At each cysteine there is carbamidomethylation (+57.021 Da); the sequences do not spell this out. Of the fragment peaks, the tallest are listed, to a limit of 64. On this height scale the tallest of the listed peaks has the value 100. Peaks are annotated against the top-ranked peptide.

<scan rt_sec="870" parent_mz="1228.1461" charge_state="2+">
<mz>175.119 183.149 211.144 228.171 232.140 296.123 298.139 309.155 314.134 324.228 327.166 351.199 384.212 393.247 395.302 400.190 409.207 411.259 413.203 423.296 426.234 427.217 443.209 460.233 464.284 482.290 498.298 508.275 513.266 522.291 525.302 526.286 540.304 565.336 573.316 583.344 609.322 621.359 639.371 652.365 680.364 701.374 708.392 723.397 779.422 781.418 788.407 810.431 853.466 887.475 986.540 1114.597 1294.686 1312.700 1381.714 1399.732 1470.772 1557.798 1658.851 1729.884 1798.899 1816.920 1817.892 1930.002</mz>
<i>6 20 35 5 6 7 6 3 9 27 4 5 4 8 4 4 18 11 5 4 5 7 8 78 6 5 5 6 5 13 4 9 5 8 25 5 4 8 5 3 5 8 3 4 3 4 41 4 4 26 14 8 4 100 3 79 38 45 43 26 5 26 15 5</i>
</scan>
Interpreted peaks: 175.119 y1, 232.140 y2, 460.233 y4, 573.316 y5, 701.374 y6, 788.407 y7, 887.475 y8, 986.540 y9, 1114.597 y10, 1312.700 y12, 1399.732 y13, 1470.772 y14, 1557.798 y15, 1658.851 y16, 1729.884 y17, 1816.920 y18, 1930.002 y19, 413.203 b4, 526.286 b5, 639.371 b6, 443.209 y4-NH3, 1294.686 y12-H2O, 1381.714 y13-H2O, 1798.899 y18-H2O, 298.139 b3-H2O, 508.275 b5-H2O, 621.359 b6-H2O, 708.392 b7-H2O, 779.422 b8-H2O, 183.149 PL-CO internal, 211.144 PL internal, 296.123 SEP-H2O internal, 309.155 PTQ-H2O internal, 314.134 SEP internal, 324.228 PLL internal, 327.166 PTQ internal, 411.259 PLLS internal, 426.234 PTQV internal, 427.217 SEPL internal, 525.302 PTQVV internal, 583.344 PLLSAT internal
Hits: {"VSEPLLSATSASPTQVVSQLPMGR": "99%"}
PTMs: none | Chemical formula: C105H179N29O36S | Calculated mass: 2454.2788 Da | Backbone bonds with an ion: 18 of 23 | Stretches of unproven order: V1-P4, P13-T14, P21-M22

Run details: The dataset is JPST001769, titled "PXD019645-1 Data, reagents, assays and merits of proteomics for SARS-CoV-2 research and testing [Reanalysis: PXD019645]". Digest: trypsin. MS instrument: Orbitrap Fusion Lumos.